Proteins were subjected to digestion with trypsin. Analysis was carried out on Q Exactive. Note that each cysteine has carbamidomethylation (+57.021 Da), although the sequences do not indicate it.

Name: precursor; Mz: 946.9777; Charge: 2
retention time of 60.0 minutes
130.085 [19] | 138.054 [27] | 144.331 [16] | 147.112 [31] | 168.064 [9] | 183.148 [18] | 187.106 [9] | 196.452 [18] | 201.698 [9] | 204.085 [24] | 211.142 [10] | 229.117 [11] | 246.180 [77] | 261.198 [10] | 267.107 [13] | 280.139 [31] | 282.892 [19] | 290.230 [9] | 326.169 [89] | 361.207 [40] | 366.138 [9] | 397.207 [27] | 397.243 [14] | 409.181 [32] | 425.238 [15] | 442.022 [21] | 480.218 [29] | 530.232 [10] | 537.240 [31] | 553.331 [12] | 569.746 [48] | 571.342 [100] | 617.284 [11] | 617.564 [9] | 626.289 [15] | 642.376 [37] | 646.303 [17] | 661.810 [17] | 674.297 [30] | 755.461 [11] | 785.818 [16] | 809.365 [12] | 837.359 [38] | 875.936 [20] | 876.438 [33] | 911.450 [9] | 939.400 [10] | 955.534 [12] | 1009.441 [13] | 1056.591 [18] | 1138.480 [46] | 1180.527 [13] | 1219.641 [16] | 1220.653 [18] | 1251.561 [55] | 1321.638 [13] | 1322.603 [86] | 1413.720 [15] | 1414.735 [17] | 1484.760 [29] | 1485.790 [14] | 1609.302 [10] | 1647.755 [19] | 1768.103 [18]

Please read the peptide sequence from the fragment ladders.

In neutral form, the 2+ precursor at m/z 946.9777 has a mass of 1891.941 Da.

The y series goes from the C-terminus, and its starting value is water plus a proton (19.018):
y1 147.112: +128.094 = K
y2 246.180: +99.068 = V
y3 361.207: +115.027 = D
y5 571.342: +210.135 = perhaps L/I + P (order unknown)
y6 642.376: +71.034 = A
y7 755.461: +113.085 = L/I
y9 955.534: +200.073 = perhaps A + E (order unknown)
y10 1056.591: +101.057 = T
y11 1219.641: +163.050 = Y
y13 1413.720: +194.079 = perhaps G + H (order unknown)
y14 1484.760: +71.040 = A
Intact peptide (MH+) less the final y ion: 408.19 = an unassigned stretch

b ions in order from the N-terminus, measured from a proton (1.007):
b(n) 280.139: +279.132 = an unassigned stretch
b(n) 409.181: +129.042 = E
b(n) 480.218: +71.037 = A
b(n) 537.240: +57.022 = G
b(n) 674.297: +137.057 = H
b(n) 837.359: +163.062 = Y
b(n) 1009.441: +172.082 = perhaps A + T (order unknown)
b(n) 1138.480: +129.039 = E
b(n) 1251.561: +113.081 = L/I
b(n) 1322.603: +71.042 = A
b(n) 1647.755: +325.152 = an unassigned stretch
Between the last b ion and the whole peptide (MH+ - H2O): 227.18 = perhaps K + V (order unknown)

Between the cleavages of b 1009.441 and y 955.534, by the precursor mass: 71.02 = A

Combined: {279.132}EAGHYTAELA{210.135}DVK. These steps give only the mass of each gap. I and L are not distinguished.

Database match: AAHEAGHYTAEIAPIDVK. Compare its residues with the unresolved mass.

279.132 Da is AAH, whose residues add up to 279.133.
210.135 Da is PI, whose residues add up to 210.137.
Its calculated mass is 1891.943 Da, and the precursor gives 1891.941.

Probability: 99%
Assignments: 130.085 (y1-NH3), 147.112 (y1), 183.148 (internal PI-CO), 211.142 (internal PI), 229.117 (internal ID), 246.180 (y2), 267.107 (internal HE), 280.139 (b3), 326.169 (internal PID), 361.207 (y3), 397.207 (internal APID), 409.181 (b4), 425.238 (internal PIDV), 480.218 (b5), 537.240 (b6), 553.331 (y5-H2O), 569.746 (b11++), 571.342 (y5), 617.284 (b12-H2O++), 626.289 (b12++), 642.376 (y6), 646.303 (a7), 661.810 (b13++), 674.297 (b7), 755.461 (y7), 809.365 (a8), 837.359 (b8), 875.936 (y16++), 876.438 (y16++ isotope), 911.450 (y17++), 955.534 (y9), 1009.441 (b10), 1056.591 (y10), 1138.480 (b11), 1219.641 (y11), 1220.653 (y11 isotope), 1251.561 (b12), 1322.603 (b13), 1413.720 (y13), 1414.735 (y13 isotope), 1484.760 (y14), 1647.755 (b16)